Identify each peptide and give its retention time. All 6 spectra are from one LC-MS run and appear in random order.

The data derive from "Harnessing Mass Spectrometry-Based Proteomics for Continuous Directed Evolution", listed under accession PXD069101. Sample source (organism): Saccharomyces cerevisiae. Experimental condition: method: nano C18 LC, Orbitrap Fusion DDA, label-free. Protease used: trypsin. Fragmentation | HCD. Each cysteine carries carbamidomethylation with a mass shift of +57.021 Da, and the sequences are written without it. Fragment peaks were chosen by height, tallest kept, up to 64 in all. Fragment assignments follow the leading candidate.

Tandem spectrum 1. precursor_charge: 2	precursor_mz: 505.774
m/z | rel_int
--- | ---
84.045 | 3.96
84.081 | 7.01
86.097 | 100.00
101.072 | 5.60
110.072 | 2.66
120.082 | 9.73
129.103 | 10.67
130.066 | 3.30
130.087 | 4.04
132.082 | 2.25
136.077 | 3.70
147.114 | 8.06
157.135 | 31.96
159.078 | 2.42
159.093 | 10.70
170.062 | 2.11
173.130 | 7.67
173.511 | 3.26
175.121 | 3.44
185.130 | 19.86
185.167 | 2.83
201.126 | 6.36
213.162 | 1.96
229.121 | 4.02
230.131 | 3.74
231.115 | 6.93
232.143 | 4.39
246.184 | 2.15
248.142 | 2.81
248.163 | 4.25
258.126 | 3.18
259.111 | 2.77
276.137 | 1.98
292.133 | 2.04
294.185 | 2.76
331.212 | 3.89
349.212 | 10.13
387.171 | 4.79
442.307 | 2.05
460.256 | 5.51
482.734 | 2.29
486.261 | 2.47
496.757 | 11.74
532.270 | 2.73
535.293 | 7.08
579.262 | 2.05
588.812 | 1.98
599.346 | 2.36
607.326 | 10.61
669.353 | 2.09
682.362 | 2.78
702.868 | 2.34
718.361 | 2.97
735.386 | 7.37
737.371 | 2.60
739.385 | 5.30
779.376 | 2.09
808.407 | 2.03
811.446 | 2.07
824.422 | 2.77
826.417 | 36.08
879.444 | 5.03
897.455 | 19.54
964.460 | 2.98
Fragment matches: 147.114: y1, 248.163: y2, 349.212: y3, 535.293: y4, 682.362: y5, 739.385: y6, 826.417: y7, 897.455: y8, 185.130: b2, 129.103: y1-18, 130.087: y1-17, 808.407: y7-18, 879.444: y8-18, 157.135: a2, 159.078: int(AS), 292.133: int(SGF), 84.081: imm K-17, 86.097: imm L/I, 120.082: imm F, 159.093: imm W
Top hit: IASGFWTTK
Estimated probability: 0.99
Retention time: 16.8 min

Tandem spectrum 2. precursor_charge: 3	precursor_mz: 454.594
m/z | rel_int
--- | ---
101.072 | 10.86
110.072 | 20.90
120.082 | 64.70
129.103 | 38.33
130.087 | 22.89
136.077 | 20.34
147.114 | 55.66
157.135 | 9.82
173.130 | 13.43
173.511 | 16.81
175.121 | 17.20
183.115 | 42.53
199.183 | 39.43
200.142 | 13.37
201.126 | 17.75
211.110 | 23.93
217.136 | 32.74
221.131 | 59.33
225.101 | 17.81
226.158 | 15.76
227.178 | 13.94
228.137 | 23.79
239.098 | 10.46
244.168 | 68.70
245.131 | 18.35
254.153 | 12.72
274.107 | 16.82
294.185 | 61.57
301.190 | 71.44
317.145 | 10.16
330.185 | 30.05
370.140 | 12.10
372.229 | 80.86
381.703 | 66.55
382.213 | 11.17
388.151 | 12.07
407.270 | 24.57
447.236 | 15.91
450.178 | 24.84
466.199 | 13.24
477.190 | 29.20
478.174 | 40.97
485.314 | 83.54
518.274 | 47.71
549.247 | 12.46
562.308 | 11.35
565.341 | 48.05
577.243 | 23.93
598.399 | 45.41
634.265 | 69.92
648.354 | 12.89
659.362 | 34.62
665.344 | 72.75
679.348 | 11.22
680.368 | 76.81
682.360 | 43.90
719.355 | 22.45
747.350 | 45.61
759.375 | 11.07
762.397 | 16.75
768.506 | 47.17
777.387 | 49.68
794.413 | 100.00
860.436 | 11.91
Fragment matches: 147.114: y1, 244.168: y2, 301.190: y3, 372.229: y4, 485.314: y5, 598.399: y6, 768.506: y8, 129.103: y1-18, 130.087: y1-17, 226.158: y2-18, 225.101: b2-18, 477.190: b4-18, 478.174: b4-17, 239.098: b4-18^2, 577.243: b5-17, 634.265: b6-17, 317.145: b6-18^2, 747.350: b7-17, 860.436: b8-17, 101.072: a1, 110.072: imm H
Top hit: QNDHVGIILAGPK
Estimated probability: 0.99
Probable second peptide in the scan: LNDGTLFK/2 at m/z 454.25, with 228.137: b2, 294.185: y2, 407.270: y3, 565.341: y5, 680.368: y6, 794.413: y7
Retention time: 14.1 min

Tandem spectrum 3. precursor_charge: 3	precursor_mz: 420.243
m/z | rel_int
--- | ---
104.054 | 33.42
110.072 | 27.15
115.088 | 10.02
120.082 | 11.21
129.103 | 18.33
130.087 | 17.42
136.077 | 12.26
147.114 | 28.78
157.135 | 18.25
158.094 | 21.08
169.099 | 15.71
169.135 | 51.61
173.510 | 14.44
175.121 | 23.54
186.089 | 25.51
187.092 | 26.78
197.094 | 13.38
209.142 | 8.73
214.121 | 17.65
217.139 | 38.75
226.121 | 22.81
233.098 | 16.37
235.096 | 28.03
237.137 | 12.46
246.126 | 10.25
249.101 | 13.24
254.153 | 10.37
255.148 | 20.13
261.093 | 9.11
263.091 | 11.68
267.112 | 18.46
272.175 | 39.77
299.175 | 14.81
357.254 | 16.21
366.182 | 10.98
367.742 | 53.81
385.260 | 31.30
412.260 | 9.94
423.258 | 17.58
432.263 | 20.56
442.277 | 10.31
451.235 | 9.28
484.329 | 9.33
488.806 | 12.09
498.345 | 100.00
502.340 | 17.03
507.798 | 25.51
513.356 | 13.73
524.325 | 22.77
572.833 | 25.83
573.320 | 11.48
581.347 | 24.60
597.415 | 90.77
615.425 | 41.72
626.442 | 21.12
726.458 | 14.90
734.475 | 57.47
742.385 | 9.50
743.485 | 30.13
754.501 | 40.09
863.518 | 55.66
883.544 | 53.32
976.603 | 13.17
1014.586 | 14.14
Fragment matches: 147.114: y1, 357.254: y3, 513.356: y4, 626.442: y5, 754.501: y6, 883.544: y7, 442.277: y7^2, 1014.586: y8, 507.798: y8^2, 573.320: y9^2, 129.103: y1-18, 130.087: y1-17, 217.139: a2, 104.054: imm M
Top hit: IMMEQLRPLK
Estimated probability: 0.99
Retention time: 16.2 min

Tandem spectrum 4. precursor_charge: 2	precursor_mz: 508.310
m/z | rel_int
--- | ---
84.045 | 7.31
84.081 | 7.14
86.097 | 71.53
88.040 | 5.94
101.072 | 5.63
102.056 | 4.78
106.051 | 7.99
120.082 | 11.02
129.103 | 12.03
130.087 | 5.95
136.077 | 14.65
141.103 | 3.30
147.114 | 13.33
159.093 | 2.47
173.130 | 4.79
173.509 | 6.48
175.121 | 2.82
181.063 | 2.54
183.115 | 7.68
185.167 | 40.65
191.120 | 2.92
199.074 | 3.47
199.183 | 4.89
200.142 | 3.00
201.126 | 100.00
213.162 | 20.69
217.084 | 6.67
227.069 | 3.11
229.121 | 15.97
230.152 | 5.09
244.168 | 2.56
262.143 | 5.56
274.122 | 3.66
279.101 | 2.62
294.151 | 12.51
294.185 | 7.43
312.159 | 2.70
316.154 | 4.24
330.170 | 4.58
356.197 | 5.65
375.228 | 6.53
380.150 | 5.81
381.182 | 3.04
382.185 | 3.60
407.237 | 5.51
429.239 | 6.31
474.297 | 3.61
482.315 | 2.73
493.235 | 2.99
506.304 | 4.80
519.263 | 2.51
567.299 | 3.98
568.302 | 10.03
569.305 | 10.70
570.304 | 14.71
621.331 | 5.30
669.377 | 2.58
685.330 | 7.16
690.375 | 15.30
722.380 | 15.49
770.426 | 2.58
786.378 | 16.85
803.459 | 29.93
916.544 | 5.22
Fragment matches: 147.114: y1, 262.143: y2, 375.228: y3, 474.297: y4, 690.375: y6, 803.459: y7, 916.544: y8, 213.162: b2, 129.103: y1-18, 130.087: y1-17, 185.167: a2, 312.159: int(LSE-18), 316.154: int(SEV), 330.170: int(LSE), 429.239: int(LSEV), 84.045: imm E-18, 84.081: imm K-17, 86.097: imm L/I, 88.040: imm D, 102.056: imm E
Top hit: VLLSEVIDK
Estimated probability: 0.99
Retention time: 18.6 min

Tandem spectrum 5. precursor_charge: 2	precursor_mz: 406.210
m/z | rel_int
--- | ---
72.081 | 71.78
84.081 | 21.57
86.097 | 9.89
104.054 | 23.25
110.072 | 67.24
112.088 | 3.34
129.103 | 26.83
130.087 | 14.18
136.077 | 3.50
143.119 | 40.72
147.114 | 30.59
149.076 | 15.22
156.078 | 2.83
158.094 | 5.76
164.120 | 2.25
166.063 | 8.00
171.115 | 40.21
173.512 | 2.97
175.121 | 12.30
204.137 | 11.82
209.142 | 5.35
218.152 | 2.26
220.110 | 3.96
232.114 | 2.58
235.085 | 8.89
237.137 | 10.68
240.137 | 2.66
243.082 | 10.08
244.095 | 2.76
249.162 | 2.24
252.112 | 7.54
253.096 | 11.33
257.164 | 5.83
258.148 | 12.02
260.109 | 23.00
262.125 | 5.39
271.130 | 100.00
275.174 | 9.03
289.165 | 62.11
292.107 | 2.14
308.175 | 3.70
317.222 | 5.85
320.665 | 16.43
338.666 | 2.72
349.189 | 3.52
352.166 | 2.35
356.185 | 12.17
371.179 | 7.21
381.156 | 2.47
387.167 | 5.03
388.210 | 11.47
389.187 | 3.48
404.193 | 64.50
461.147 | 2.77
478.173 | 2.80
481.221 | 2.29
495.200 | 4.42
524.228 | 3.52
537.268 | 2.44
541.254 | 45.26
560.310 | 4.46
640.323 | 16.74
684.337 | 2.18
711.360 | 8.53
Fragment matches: 147.114: y1, 204.137: y2, 317.222: y3, 560.310: y6, 349.189: y7^2, 252.112: b2, 495.200: b5, 129.103: y1-18, 130.087: y1-17, 235.085: b2-17, 292.107: b3-17, 478.173: b5-17, 84.081: imm K-17, 86.097: imm L/I, 110.072: imm H
Top hit: NHGADIGK
Estimated probability: 0.98
Retention time: 6.4 min

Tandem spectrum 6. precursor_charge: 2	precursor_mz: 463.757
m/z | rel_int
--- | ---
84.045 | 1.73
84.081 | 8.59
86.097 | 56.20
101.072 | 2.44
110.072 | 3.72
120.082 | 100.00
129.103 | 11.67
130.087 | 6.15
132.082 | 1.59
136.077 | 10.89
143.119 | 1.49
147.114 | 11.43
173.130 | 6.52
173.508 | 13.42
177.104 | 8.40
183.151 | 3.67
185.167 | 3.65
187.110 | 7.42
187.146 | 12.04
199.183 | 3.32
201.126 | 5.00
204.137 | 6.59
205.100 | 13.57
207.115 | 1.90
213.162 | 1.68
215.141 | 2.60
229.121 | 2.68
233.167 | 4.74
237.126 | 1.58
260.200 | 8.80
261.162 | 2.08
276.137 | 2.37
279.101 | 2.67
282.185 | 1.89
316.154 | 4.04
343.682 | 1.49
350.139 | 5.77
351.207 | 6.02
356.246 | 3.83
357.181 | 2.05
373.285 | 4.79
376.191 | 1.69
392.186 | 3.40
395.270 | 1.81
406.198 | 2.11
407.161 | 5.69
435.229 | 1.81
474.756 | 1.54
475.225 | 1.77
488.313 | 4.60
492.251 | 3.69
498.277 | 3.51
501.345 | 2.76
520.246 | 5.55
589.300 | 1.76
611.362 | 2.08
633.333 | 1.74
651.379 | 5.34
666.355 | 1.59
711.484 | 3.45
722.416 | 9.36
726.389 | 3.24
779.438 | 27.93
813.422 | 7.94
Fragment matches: 147.114: y1, 260.200: y2, 373.285: y3, 488.313: y4, 651.379: y5, 722.416: y6, 779.438: y7, 205.100: b2, 276.137: b3, 129.103: y1-18, 130.087: y1-17, 177.104: a2, 201.126: int(DL-28), 229.121: int(DL), 279.101: int(YD), 350.139: int(AYD), 392.186: int(YDL), 407.161: int(GAYD), 84.081: imm K-17, 86.097: imm L/I, 120.082: imm F, 136.077: imm Y
Top hit: FGAYDLLK
Estimated probability: 0.99
Retention time: 20.8 min